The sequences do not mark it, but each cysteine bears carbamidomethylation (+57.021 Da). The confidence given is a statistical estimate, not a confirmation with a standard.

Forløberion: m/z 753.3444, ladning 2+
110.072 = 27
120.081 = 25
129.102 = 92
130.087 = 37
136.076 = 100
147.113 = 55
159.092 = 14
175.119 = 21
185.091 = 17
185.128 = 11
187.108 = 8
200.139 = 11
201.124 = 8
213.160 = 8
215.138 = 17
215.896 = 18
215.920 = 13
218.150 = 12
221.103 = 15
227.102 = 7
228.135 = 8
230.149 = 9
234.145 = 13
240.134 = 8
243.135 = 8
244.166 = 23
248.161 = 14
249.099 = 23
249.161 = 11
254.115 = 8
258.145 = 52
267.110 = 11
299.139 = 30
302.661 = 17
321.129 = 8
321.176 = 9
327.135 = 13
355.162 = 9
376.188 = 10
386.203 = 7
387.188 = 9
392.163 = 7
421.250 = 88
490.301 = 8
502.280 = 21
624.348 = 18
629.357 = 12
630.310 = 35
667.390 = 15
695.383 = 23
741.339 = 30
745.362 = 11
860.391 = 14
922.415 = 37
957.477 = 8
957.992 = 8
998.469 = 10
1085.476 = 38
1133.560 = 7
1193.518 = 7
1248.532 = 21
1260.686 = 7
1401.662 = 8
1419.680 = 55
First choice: SGIYYYT[Formyl]PEQEK (confidence 0.40)
Peaks accounted for: 136.076 is imm. Y, 129.102 is y1-H2O, 147.113 is y1, 258.145 is b3, 1085.476 is y8, 130.087 is y1-NH3, 922.415 is y7, 630.310 is y5, 741.339 is y6-H2O, 1248.532 is y9, 355.162 is int. PEQ, 230.149 is a3, 387.188 is y3-NH3, 240.134 is b3-H2O, 386.203 is y3-H2O

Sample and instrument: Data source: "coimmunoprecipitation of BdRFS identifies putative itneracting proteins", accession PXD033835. The sample originates from Brachypodium distachyon. Experimental condition: material: leaf; health: healthy; extract: co-immunoprecipitation eluate, in-gel trypsin digest. Digested with trypsin. Setup: Q Exactive HF, HCD.